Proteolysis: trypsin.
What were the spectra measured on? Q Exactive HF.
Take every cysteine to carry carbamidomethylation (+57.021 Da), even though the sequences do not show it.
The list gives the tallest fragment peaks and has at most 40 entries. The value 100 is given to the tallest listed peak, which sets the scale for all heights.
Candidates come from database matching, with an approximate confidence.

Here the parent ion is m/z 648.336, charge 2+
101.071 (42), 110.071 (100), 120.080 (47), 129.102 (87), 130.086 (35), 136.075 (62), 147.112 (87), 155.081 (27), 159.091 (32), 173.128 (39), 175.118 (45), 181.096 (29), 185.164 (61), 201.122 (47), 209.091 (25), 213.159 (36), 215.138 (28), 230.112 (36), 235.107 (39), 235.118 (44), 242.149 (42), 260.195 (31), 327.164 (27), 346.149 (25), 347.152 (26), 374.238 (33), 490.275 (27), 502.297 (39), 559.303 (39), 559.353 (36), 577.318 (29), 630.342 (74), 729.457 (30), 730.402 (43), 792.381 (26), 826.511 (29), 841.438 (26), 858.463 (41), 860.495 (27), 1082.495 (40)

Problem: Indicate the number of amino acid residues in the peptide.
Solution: Residue count: 11.

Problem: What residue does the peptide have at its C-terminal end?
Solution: The residue is lysine (K).

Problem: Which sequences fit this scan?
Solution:
- (pyro)-QPTQQDIQNLK | 99%

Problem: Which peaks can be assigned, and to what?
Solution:
101.071: imm Q
129.102: y1-H2O+
130.086: y1-NH3+
147.112: y1+
181.096: a2+
209.091: b2+
260.195: y2+
327.164: internal PTQ
374.238: y3+
502.297: y4+
730.402: y6+
841.438: y7-NH3+
858.463: y7+

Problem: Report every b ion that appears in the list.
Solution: b2.

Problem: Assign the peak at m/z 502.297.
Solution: m/z 502.297 is labelled y4+, which refers to the last 4 residues (QNLK), charge 1+.

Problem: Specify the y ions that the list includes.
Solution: y1, y2, y3, y4, y6 and y7.

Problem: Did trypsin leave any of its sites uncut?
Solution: No missed cleavages.